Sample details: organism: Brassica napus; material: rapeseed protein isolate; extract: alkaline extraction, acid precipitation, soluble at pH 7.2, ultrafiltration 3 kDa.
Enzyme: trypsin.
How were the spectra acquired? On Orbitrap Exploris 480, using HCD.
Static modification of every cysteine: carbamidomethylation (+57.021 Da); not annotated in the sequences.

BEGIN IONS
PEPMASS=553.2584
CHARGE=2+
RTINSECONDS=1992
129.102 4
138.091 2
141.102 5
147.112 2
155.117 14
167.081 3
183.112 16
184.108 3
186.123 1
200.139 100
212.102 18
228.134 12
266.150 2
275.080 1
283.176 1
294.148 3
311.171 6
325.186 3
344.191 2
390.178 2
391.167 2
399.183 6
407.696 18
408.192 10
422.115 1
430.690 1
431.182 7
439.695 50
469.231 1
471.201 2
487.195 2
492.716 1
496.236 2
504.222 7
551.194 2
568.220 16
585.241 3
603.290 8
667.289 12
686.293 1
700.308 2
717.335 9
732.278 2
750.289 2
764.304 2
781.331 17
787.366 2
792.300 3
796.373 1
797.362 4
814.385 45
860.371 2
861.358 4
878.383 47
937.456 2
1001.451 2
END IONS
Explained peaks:
- 147.112: y1 +K
- 294.148: y2 +M(+15.99)
- 408.192: y3 +N
- 568.220: y4 +C
- 667.289: y5 +V
- 781.331: y6 +N
- 391.167: y6++
- 878.383: y7 +P
- 439.695: y7++
- 496.236: y8++ +L
- 228.134: b2 +NL
- 325.186: b3 +P
- 129.102: y1-H2O
- 344.191: y3-CH4SO
- 390.178: y3-H2O
- 504.222: y4-CH4SO
- 551.194: y4-NH3
- 603.290: y5-CH4SO
- 717.335: y6-CH4SO
- 764.304: y6-NH3
- 814.385: y7-CH4SO
- 861.358: y7-NH3
- 407.696: y7-CH4SO++
- 431.182: y7-NH3++
- 200.139: a2
- 184.108: int PN-CO
- 212.102: int PN
- 275.080: int CN
- 311.171: int PNV
- 422.115: int CNM(+15.99)
- 471.201: int PNVC
- 585.241: int PNVCN
- 732.278: int PNVCNM(+15.99)
First choice: NLPNVCNM(+15.99)K (confidence 0.99)
Mods: oxidation on M8 | Theoretical neutral mass: 1104.5056 Da | Order not shown by the fragments: none